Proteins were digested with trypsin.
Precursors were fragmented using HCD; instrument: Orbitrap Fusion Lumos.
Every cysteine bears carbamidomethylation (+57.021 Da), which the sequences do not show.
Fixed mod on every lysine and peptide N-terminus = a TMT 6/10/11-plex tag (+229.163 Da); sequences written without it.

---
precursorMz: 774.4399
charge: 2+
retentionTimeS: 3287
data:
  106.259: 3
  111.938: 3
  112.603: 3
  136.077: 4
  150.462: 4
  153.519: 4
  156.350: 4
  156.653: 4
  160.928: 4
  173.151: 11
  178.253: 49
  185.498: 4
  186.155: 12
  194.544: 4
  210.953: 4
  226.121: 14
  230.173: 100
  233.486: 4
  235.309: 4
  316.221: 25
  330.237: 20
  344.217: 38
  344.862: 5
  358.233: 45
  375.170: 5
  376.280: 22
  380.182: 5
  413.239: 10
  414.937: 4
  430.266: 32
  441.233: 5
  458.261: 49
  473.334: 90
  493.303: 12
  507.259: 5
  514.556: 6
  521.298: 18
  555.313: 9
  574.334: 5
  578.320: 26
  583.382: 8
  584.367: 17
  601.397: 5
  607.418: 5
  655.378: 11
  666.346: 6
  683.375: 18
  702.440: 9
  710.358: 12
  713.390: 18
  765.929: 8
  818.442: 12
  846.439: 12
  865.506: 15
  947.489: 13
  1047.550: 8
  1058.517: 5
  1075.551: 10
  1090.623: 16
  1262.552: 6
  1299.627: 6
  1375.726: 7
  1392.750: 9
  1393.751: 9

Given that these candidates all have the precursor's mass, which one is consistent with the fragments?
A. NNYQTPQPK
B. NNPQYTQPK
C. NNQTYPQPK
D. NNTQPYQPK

B, i.e. NNPQYTQPK.

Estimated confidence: 0.99
Assignments: y1 +K = 376.280 | y2 +P = 473.334 | y3 +Q = 601.397 | y4 +T = 702.440 | y5 +Y = 865.506 | y7 +PQ = 1090.623 | b1 +N = 344.217 | b2 +N = 458.261 | b3 +P = 555.313 | b4 +Q = 683.375 | b5 +Y = 846.439 | b6 +T = 947.489 | b7 +Q = 1075.551 | y3-H2O = 583.382 | y3-NH3 = 584.367 | b2-NH3 = 441.233 | b4-NH3 = 666.346 | b7-NH3 = 1058.517 | a1 = 316.221 | a2 = 430.266 | a4 = 655.378 | a5 = 818.442 | a7 = 1047.550 | p-NH3 2+ = 765.929 | int PQ = 226.121 | imm. Y = 136.077 | cleaved tag = 230.173